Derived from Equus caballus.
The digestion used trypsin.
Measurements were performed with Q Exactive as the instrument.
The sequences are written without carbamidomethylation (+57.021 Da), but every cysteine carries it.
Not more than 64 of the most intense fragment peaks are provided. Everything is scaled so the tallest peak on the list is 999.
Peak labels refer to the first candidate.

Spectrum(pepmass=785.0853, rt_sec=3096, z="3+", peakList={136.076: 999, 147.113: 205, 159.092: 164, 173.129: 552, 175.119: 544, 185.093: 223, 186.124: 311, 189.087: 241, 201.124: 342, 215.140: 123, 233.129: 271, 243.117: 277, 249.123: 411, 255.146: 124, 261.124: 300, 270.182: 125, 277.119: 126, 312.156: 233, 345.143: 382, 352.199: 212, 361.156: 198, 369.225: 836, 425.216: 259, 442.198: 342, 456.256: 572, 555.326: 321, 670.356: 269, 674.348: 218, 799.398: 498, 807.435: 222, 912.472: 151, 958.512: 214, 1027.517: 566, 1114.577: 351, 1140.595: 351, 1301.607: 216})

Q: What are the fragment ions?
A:
175.119	y1 +R
369.225	y3 +PP
456.256	y4 +S
555.326	y5 +V
670.356	y6 +N[Deamidated]
799.398	y7 +E
912.472	y8 +L
1114.577	y10 +TT
674.348	b6
1027.517	b10
1140.595	b11 +I
255.146	y2-NH3
352.199	y3-NH3
312.156	b3-H2O
189.087	a2
173.129	int. VT-CO
185.093	int. SP
201.124	int. VT
215.140	int. TL
270.182	int. GIV

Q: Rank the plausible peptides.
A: DTLTSRPAQGIVTTLEN[Deamidated]VSPPR, almost certain, 99%

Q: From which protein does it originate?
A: Fibronectin (FN1, Q28377), residues 1888 to 1909.